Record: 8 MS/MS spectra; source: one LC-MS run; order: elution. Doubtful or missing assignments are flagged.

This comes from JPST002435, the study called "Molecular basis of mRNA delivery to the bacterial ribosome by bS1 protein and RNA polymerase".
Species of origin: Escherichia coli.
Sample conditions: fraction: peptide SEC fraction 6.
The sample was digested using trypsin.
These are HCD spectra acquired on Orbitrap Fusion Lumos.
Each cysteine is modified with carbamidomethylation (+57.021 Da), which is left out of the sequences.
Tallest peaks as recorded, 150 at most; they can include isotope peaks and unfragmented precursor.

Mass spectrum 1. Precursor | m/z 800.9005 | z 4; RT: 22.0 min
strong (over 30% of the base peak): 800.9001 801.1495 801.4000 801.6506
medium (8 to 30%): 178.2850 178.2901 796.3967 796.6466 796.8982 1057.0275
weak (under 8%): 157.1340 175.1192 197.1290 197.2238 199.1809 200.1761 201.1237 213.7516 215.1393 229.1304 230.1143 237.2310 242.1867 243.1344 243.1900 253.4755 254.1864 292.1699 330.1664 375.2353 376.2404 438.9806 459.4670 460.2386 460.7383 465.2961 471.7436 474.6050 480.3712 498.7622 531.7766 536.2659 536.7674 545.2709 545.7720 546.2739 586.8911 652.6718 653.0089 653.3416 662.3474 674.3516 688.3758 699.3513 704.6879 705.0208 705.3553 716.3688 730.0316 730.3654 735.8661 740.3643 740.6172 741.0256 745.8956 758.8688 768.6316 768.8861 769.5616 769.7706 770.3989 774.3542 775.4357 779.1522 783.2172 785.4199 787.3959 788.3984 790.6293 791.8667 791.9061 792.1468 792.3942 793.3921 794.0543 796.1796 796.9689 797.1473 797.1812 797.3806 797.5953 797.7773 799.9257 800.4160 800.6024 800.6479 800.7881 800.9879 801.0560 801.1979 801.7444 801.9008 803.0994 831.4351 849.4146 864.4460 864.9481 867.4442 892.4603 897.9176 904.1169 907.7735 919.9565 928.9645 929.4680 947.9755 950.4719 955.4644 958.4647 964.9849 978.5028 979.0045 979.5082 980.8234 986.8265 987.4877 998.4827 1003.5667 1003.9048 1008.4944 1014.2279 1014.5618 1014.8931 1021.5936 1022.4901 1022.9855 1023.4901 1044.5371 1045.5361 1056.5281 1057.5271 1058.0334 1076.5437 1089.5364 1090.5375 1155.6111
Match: no peptide assigned

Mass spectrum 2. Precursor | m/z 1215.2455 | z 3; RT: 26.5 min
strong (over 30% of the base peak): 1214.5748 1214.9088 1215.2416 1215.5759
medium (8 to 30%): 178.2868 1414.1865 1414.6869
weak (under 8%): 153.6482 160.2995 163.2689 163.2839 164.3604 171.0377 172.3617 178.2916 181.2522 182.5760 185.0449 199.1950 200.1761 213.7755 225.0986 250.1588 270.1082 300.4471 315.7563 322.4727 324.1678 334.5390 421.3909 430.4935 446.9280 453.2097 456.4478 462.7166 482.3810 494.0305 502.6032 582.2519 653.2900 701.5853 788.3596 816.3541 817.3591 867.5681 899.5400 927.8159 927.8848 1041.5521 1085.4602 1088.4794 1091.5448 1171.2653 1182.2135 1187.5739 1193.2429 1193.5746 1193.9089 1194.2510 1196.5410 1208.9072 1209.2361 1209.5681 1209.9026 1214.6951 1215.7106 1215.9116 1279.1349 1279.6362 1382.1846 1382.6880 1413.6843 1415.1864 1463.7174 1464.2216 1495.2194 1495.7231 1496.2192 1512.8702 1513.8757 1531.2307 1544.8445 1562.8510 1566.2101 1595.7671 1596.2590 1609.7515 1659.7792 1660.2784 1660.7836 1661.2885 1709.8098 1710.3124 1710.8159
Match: SHVEEAYPGDILGLHNHGTIQIGDTFTQGEM(ox)MK isolated at M+2 (toss-up); alternatively SHVEEAYPGDILGLHNHGTIQIGDTFTQGEMM(ox)K isolated at M+2 (toss-up)
The site of the modification is ambiguous.
Peak assignments under the best match: 225.0986 (b2), 270.1082 (internal PGD), 324.1678 (b3), 453.2097 (b4), 582.2519 (b5), 653.2900 (b6), 788.3596 (a7), 816.3541 (b7), 817.3591 (b7 M+1), 1085.4602 (b10), 1088.4794 (y9), 1193.2429 (parent-CH4SO+++), 1193.5746 (parent-CH4SO+++ M+1), 1193.9089 (parent-CH4SO+++ M+2), 1194.2510 (parent-CH4SO+++ M+3), 1208.9072 (parent-NH3+++), 1209.2361 (parent-NH3+++ M+1), 1209.5681 (parent-NH3+++ M+2), 1209.9026 (parent-NH3+++ M+3), 1214.5748 (parent+++), 1214.9088 (parent+++ M+1), 1215.2416 (parent+++ M+2), 1215.5759 (parent+++ M+3), 1279.1349 (y23++), 1279.6362 (y23++ M+1), 1413.6843 (y26++), 1414.1865 (y26++ M+1), 1414.6869 (y26++ M+2), 1415.1864 (y26++ M+3), 1463.7174 (b14-H2O), 1495.2194 (y27++), 1495.7231 (y27++ M+1), 1496.2192 (y27++ M+2), 1659.7792 (y30++), 1660.2784 (y30++ M+1), 1660.7836 (y30++ M+2), 1661.2885 (y30++ M+3)

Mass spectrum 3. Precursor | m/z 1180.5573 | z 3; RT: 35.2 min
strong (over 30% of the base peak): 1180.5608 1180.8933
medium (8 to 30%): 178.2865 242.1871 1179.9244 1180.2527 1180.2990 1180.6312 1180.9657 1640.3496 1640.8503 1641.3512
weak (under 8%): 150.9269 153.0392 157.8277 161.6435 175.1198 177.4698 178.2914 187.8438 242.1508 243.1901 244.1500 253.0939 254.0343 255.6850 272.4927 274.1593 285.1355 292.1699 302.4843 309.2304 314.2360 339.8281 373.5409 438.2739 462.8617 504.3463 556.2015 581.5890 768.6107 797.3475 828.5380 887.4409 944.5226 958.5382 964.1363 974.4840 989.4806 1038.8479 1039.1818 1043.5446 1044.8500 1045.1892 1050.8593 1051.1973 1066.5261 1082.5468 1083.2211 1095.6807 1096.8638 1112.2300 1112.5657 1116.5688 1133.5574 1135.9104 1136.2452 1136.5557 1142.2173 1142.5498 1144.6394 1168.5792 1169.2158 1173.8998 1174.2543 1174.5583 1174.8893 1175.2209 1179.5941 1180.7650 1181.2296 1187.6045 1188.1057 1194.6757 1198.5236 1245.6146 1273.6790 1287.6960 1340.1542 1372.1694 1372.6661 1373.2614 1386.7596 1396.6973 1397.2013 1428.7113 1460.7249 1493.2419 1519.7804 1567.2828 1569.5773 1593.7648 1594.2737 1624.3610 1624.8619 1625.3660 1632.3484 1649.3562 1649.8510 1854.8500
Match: DHTSDQLHEEFDAKDNQE(me)LESLNIEVSVAGR (long shot); alternatively DHTSDQLHEEFDAKD(me)NQELESLNIEVSVAGR (long shot)
The site of the modification is ambiguous.
Peak assignments under the best match: 175.1198 (y1), 253.0939 (b2), 556.2015 (b5), 797.3475 (b7), 944.5226 (y9), 1043.5446 (y19++), 1142.2173 (y30+++), 1142.5498 (y30+++ M+1), 1144.6394 (y11), 1174.5583 (parent-H2O+++), 1174.8893 (parent-H2O+++ M+1), 1175.2209 (parent-H2O+++ M+2), 1180.5608 (parent+++), 1180.8933 (parent+++ M+1), 1181.2296 (parent+++ M+2), 1198.5236 (b20++), 1273.6790 (y12), 1372.1694 (y24++), 1372.6661 (y24++ M+1), 1386.7596 (y13), 1428.7113 (y25++), 1593.7648 (y28++), 1594.2737 (y28++ M+1)

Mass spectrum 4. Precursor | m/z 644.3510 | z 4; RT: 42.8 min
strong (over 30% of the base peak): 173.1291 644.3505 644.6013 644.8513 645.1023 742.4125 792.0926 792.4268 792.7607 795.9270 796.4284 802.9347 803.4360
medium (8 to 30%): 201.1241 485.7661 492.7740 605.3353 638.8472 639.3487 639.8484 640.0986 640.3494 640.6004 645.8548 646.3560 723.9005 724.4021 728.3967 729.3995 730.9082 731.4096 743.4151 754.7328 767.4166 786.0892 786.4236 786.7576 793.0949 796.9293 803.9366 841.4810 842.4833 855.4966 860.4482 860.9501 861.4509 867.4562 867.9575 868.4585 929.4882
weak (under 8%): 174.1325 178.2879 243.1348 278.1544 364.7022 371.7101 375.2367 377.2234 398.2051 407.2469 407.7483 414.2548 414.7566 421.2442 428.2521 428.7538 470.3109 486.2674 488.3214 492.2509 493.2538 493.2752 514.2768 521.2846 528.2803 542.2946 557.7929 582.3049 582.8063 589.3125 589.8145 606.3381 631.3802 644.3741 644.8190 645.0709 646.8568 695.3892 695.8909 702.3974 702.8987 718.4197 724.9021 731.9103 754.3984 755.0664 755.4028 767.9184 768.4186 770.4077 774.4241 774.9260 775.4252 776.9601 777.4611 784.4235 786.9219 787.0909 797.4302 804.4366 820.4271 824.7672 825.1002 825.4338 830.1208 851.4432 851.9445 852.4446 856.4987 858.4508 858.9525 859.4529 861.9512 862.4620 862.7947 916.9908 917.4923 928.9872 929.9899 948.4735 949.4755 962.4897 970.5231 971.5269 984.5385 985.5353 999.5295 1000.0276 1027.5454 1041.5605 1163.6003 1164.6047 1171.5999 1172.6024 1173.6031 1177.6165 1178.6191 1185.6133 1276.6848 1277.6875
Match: SLLRE(me)EIEGSGILSKDDIIDVMK (likely); alternatively SLLREE(me)IEGSGILSKDDIIDVMK (long shot); alternatively SLLREEIE(me)GSGILSKDDIIDVMK (long shot)
The site of the modification is ambiguous.
Peak assignments under the best match: 173.1291 (a2), 174.1325 (a2 M+1), 201.1241 (b2), 243.1348 (internal EI), 278.1544 (y2), 371.7101 (b6++), 377.2234 (y3), 428.2521 (b7++), 428.7538 (b7++ M+1), 470.3109 (b4), 492.2509 (y4), 492.7740 (b8++), 493.2538 (y4 M+1), 493.2752 (b8++ M+1), 521.2846 (b9++), 542.2946 (internal LRE(me)E), 582.3049 (y10++), 582.8063 (y10++ M+1), 605.3353 (y5), 606.3381 (y5 M+1), 638.8472 (y11++), 639.3487 (y11++ M+1), 639.8484 (parent-H2O++++), 640.0986 (parent-NH3++++), 640.3494 (parent-NH3++++ M+1), 640.6004 (parent-NH3++++ M+2), 644.3505 (parent++++), 644.6013 (parent++++ M+1), 644.8513 (parent++++ M+2), 645.1023 (parent++++ M+3), 695.3892 (y12++), 695.8909 (y12++ M+1), 718.4197 (y6), 723.9005 (y13++), 724.4021 (y13++ M+1), 724.9021 (y13++ M+2), 742.4125 (b6), 743.4151 (b6 M+1), 754.3984 (y20+++), 754.7328 (y20+++ M+1), 755.0664 (y20+++ M+2), 755.4028 (y20+++ M+3), 767.4166 (y14++), 767.9184 (y14++ M+1), 768.4186 (y14++ M+2), 792.0926 (y21+++), 792.4268 (y21+++ M+1), 792.7607 (y21+++ M+2), 793.0949 (y21+++ M+3), 795.9270 (y15++), 796.4284 (y15++ M+1), 796.9293 (y15++ M+2), 797.4302 (y15++ M+3), 851.4432 (y16-H2O++), 851.9445 (y16-H2O++ M+1), 852.4446 (y16-H2O++ M+2), 855.4966 (b7), 856.4987 (b7 M+1), 860.4482 (y16++), 860.9501 (y16++ M+1), 861.4509 (y16++ M+2), 861.9512 (y16++ M+3), 916.9908 (y17++), 917.4923 (y17++ M+1), 928.9872 (b17++), 929.4882 (b17++ M+1), 929.9899 (b17++ M+2), 948.4735 (y8), 949.4755 (y8 M+1), 984.5385 (b8), 985.5353 (b8 M+1), 1041.5605 (b9), 1163.6003 (y10), 1164.6047 (y10 M+1), 1185.6133 (b11), 1276.6848 (y11), 1277.6875 (y11 M+1)

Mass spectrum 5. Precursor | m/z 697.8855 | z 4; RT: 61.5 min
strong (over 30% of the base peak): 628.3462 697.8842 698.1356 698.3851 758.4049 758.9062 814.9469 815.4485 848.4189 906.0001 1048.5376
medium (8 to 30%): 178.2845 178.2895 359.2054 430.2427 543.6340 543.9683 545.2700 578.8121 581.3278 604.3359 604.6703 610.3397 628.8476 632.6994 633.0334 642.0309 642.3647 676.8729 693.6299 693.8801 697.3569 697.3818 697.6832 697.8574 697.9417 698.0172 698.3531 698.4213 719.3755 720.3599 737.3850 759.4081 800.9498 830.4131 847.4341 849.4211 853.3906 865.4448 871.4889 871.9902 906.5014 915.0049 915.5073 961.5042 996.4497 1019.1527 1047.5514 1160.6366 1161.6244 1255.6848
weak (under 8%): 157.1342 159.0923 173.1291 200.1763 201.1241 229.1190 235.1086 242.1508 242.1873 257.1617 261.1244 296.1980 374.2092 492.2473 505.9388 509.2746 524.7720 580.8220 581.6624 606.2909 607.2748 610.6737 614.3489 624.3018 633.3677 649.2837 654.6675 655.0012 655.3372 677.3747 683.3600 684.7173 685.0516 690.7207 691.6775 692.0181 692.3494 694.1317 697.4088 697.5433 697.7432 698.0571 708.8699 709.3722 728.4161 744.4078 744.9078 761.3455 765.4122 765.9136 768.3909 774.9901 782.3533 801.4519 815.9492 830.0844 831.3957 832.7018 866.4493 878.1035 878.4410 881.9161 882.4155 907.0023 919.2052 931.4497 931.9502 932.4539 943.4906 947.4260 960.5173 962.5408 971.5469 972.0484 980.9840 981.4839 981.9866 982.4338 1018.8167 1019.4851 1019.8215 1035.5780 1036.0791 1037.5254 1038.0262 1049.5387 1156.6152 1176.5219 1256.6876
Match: unassigned

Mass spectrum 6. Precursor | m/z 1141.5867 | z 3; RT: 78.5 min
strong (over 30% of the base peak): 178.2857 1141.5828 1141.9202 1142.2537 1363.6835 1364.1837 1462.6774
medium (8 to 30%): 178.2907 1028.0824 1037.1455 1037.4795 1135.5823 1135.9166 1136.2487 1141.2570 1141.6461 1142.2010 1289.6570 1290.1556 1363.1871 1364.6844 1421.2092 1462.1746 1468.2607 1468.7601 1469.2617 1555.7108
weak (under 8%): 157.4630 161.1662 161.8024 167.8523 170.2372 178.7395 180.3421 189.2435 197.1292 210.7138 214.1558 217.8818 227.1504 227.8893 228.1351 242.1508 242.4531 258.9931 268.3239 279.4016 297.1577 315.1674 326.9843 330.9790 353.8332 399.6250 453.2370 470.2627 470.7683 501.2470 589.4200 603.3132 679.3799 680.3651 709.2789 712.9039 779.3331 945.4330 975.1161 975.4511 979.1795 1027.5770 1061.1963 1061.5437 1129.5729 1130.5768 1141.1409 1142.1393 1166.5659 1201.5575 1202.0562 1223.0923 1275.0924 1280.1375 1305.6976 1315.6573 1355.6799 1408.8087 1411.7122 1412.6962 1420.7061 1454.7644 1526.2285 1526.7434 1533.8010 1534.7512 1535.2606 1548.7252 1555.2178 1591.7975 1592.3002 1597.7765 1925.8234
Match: QILDLNPALNFVCIDVAN(deam)GYSEHFVQFVAK (toss-up); alternatively QILDLNPALNFVCIDVANGYSEHFVQ(deam)FVAK (long shot)
The site of the modification is ambiguous.
Peak assignments under the best match: 214.1558 (a2), 242.1508 (b2), 453.2370 (b4-NH3), 470.2627 (b4), 679.3799 (b6-H2O), 680.3651 (b6-NH3), 1061.1963 (y28+++), 1135.5823 (parent-H2O+++), 1135.9166 (parent-H2O+++ M+1), 1136.2487 (parent-H2O+++ M+2), 1141.5828 (parent+++), 1141.9202 (parent+++ M+1), 1142.2537 (parent+++ M+2), 1223.0923 (y21++), 1363.6835 (y24++), 1364.1837 (y24++ M+1), 1364.6844 (y24++ M+2), 1411.7122 (y12), 1420.7061 (y25++), 1421.2092 (y25++ M+1), 1468.2607 (y26-H2O++), 1468.7601 (y26-H2O++ M+1), 1469.2617 (y26-H2O++ M+2), 1526.2285 (y27-NH3++), 1534.7512 (y27++), 1535.2606 (y27++ M+1), 1597.7765 (y14)

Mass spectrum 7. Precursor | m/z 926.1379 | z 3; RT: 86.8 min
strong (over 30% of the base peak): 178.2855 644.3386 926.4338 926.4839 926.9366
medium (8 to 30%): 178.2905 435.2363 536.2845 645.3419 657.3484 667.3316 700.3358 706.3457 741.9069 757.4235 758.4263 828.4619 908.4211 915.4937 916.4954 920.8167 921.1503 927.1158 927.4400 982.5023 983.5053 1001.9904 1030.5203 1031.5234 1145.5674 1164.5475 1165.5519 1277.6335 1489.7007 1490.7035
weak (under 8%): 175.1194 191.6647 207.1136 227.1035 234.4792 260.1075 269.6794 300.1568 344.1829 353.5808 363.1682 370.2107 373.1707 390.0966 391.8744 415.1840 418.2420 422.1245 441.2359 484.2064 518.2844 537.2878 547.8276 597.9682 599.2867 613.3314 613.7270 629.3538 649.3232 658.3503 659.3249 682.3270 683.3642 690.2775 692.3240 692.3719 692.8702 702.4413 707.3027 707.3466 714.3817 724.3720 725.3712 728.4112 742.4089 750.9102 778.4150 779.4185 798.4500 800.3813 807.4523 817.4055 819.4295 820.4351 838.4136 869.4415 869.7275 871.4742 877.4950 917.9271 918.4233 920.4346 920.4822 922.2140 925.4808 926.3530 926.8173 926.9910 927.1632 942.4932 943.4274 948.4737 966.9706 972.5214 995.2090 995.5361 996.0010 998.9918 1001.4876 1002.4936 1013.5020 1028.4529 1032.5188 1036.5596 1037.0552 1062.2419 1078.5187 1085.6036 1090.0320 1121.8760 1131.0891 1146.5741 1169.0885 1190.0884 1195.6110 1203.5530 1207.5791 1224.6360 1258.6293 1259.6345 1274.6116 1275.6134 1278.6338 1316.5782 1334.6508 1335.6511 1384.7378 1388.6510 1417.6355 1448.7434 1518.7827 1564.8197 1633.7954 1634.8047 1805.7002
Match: TELE(me)GIFNDSTLLADLDSALPEGSVR (likely); alternatively TE(me)LEGIFNDSTLLADLDSALPEGSVR (long shot)
The site of the modification is ambiguous.
Peak assignments under the best match: 175.1194 (y1), 300.1568 (internal LAD), 344.1829 (b3), 370.2107 (y7-H2O++), 373.1707 (internal EGSV), 415.1840 (internal ADLD), 418.2420 (y4), 629.3538 (a6), 644.3386 (y6), 645.3419 (y6 M+1), 657.3484 (b6), 658.3503 (b6 M+1), 757.4235 (y7), 758.4263 (y7 M+1), 828.4619 (y8), 915.4937 (y9), 916.4954 (y9 M+1), 1013.5020 (y10-NH3), 1030.5203 (y10), 1031.5234 (y10 M+1), 1032.5188 (y10 M+2), 1203.5530 (b11-H2O), 1258.6293 (y12), 1259.6345 (y12 M+1), 1334.6508 (b12), 1335.6511 (b12 M+1), 1518.7827 (b14), 1633.7954 (b15), 1634.8047 (b15 M+1)

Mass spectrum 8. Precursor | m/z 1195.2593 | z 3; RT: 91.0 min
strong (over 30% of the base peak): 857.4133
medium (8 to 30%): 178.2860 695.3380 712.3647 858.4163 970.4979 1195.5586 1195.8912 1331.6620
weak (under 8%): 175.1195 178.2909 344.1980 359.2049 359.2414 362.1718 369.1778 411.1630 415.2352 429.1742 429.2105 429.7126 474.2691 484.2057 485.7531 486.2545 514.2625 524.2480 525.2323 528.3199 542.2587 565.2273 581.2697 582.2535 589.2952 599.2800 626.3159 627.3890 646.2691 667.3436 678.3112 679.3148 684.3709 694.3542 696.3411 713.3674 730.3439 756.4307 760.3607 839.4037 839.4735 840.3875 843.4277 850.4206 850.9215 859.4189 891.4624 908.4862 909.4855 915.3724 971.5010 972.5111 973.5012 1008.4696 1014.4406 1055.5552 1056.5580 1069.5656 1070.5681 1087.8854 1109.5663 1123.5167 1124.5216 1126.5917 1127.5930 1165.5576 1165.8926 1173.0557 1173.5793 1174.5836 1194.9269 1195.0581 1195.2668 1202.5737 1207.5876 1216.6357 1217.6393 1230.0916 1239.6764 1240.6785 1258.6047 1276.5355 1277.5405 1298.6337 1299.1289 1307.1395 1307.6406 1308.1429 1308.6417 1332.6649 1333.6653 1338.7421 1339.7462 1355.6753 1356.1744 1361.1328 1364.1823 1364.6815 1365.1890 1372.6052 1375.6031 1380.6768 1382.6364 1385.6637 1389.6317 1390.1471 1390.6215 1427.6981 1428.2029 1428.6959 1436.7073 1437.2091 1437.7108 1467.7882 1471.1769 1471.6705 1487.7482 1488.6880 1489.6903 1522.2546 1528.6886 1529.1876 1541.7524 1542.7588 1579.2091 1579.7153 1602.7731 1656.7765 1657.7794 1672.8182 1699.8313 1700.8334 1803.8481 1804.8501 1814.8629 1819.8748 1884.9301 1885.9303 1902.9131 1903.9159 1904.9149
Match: unassigned